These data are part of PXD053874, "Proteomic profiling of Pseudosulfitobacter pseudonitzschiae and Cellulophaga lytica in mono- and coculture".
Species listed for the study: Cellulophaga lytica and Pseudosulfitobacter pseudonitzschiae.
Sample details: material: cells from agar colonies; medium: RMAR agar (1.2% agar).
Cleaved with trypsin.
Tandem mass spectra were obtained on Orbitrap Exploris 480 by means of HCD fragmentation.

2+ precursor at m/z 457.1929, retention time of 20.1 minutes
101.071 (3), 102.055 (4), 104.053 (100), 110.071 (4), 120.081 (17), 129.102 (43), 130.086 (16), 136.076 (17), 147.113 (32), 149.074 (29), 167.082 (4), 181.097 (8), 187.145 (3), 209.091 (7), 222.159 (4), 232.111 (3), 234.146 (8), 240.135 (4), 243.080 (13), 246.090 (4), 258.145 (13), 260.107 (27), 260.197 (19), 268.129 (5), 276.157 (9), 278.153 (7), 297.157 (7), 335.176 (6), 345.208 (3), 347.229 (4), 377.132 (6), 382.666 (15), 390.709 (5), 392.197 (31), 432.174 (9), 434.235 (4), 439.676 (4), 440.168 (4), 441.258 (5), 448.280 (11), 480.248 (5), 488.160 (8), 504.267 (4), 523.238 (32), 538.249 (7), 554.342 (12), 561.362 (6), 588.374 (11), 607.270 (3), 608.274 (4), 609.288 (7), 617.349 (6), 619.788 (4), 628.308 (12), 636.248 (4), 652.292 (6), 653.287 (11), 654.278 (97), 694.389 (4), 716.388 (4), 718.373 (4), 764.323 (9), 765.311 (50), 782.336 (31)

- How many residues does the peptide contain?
  A total of 8 residues.

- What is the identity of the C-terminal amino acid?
  Lysine (K).

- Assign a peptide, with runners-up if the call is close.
  MQMMGGMK
Confidence: 99%
Lower-ranked matches: n/a

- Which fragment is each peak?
  imm M = 104.053; y6+ = 654.278; y7-NH3+ = 765.311; y1-H2O+ = 129.102; y1+ = 147.113; y5+ = 523.238; y4+ = 392.197; y7+ = 782.336; b2+ = 260.107; y1-NH3+ = 130.086; b2-NH3+ = 243.080; y2+ = 278.153; y3+ = 335.176; internal MMGG = 377.132; internal MGG = 246.090; a2+ = 232.111; imm Q = 101.071

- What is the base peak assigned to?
  For m/z 104.053, the assignment is imm M: the immonium ion of methionine.

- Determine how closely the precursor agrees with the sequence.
  The m/z should be 457.1918 in theory, so the error is +2.5 ppm.

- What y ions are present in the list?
  y1, y2, y3, y4, y5, y6 and y7.